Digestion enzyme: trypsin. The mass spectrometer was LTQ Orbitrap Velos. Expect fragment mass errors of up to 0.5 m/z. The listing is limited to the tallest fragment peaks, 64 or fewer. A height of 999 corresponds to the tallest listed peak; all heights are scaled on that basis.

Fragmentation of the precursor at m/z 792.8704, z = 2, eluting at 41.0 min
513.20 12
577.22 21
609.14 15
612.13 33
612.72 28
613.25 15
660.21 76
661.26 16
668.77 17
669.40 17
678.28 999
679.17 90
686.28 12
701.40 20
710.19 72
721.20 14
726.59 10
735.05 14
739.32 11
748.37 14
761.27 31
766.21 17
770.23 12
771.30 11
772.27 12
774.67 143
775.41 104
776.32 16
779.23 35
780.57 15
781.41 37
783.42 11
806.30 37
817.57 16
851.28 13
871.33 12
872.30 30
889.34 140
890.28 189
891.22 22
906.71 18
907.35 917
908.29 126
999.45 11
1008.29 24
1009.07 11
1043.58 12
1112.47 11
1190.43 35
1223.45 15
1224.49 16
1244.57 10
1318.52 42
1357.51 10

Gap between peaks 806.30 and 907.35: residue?
The observed gap, 101.05, agrees with the residue mass of threonine (T), 101.05.

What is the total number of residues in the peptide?
It contains 13 residues.

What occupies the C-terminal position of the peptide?
F, that is, phenylalanine.

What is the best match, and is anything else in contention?
VTFNDTTQPWQTF
Certainty: very strong
Also possible: none

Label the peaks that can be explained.
y_5 or b_6 (678.28) | y_7 (907.35) | b_8-NH3 (890.28) | b_8-H2O or y_7-H2O (889.34) | y_7 M+1 (908.29) | b_11 (1318.52) | y_6 (806.30) | b_7 (779.23) | b_10 (1190.43) | b_7-H2O (761.27) | y_8 (1008.29) | b_8-NH3 M+1 (891.22) | b_5 (577.22)

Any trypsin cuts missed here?
No missed sites.

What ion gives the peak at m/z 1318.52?
Assignment for m/z 1318.52: b_11, i.e. the first 11 residues (VTFNDTTQPWQ), charge 1+.

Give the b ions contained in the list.
b5, b7, b10 and b11.